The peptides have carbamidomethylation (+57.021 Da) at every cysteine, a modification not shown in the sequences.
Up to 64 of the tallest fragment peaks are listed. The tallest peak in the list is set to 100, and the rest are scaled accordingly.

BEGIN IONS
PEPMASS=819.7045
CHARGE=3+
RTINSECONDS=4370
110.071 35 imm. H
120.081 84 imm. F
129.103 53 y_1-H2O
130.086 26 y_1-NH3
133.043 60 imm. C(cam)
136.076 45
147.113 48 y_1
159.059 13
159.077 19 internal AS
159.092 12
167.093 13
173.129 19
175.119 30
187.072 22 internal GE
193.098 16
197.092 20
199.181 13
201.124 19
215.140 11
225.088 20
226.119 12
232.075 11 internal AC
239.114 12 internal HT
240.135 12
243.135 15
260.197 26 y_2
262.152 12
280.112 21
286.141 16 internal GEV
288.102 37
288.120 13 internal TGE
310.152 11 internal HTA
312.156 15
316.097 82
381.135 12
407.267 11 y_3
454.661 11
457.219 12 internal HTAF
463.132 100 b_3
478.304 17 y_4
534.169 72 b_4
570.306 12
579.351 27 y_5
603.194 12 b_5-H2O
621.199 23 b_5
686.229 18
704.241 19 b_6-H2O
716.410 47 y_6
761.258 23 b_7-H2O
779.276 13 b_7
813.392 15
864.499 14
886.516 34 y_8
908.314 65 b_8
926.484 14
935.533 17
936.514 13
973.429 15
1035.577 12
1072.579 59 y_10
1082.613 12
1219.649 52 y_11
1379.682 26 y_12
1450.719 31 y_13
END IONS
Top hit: (+42.01)-CEMASTGEVACFGEGIHTAFLK
Conf.: very high, 99%
Theoretical neutral mass: 2456.0811 Da
Error: +4.3 ppm
Backbone bonds with an ion: 16 of 21
Source protein: Carbamoyl-phosphate synthase [ammonia], mitochondrial (CPS1, P31327)
Position in protein: 1327-1348
Measured neutral mass: 2456.092 Da
Residues the ladder does not order: C1-M3, T6-G7, G13-E14, G15-I16

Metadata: The sample under study is from Homo sapiens. Cleaved with trypsin. How were the ions fragmented? By HCD.